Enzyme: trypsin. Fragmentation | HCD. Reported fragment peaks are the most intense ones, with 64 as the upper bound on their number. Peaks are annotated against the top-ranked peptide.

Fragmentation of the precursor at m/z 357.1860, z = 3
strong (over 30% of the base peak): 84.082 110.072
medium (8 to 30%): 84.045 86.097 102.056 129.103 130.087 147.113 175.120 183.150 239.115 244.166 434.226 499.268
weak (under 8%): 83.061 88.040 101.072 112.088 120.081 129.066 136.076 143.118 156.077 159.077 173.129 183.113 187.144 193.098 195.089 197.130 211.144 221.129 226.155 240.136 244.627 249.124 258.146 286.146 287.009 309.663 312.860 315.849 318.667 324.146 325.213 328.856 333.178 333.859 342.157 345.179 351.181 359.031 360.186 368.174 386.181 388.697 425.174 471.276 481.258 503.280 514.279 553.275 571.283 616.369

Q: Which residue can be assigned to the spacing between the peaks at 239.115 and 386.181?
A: The two peaks differ by 147.066; this matches phenylalanine (F), residue mass 147.068.

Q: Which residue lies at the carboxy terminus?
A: Lysine, symbol K.

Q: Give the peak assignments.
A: 147.11 y1, 333.18 y3, 434.23 y4, 571.28 y5, 286.15 y5^2, 239.12 b2, 386.18 b3, 499.27 b4, 318.67 b5^2, 129.10 y1-H2O, 130.09 y1-NH3, 258.15 y2-H2O, 553.28 y5-H2O, 368.17 b3-H2O, 481.26 b4-H2O, 309.66 b5-H2O^2, 360.19 b6-H2O^2, 388.70 b7-H2O^2, 351.18 p-H2O^3, 159.08 int TG, 221.13 int TF-CO, 249.12 int TF, 84.05 Imm-E-H2O, 84.08 Imm-K-NH3, 86.10 Imm-L/I, 102.06 Imm-E, 110.07 Imm-H, 120.08 Imm-F

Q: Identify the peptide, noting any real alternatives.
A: {"HTFIHTGEK": 0.99}

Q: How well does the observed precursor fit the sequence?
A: The calculated value is m/z 357.1857, and the resulting error is +0.9 ppm.

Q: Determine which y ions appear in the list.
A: y1, y3, y4 and y5.

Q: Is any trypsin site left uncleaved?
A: None present.

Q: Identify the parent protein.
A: Zinc finger protein Gfi-1 (GFI1, Q99684), residues 358 to 366.